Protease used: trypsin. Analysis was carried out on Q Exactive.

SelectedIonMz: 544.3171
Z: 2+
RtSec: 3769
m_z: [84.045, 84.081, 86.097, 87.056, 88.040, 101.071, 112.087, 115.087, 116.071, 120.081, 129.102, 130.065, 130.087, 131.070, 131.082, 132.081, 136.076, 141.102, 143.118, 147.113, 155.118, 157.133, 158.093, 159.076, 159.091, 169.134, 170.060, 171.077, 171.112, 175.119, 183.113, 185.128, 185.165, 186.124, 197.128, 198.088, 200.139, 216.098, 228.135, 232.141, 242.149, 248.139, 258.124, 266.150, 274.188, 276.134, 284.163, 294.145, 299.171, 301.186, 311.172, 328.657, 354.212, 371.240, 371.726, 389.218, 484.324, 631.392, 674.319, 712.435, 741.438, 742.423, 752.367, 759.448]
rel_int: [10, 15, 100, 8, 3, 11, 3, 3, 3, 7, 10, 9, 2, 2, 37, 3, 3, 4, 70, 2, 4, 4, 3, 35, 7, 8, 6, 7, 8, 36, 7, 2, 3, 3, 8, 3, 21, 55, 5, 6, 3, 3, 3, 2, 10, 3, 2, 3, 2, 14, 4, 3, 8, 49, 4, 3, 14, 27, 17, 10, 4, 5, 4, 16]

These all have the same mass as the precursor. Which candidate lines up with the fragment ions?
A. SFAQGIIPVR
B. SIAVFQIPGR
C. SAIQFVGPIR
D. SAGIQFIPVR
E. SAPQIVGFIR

Result: D, SAGIQFIPVR. Number of matched b and y ions: 4 for A, 3 for B, 2 for C, 8 for D and 2 for E.

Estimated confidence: near certain, 99%
Fragment ions: imm(Q-NH3) (84.045), imm(L/I) (86.097), imm(Q) (101.071), imm(R-NH3) (112.087), imm(F) (120.081), a2 (131.082), internal-GI-CO (143.118), y1-NH3 (158.093), b2 (159.076), internal-PV-CO (169.134), internal-GI (171.112), y1 (175.119), internal-PV (197.128), b3-H2O (198.088), b3 (216.098), internal-IQ (242.149), internal-QF-CO (248.139), y2 (274.188), internal-QF (276.134), internal-GIQ (299.171), b4-H2O (311.172), y3-NH3 (354.212), y3 (371.240), internal-IQF (389.218), y4 (484.324), y5 (631.392), y6-NH3 (742.423), y6 (759.448)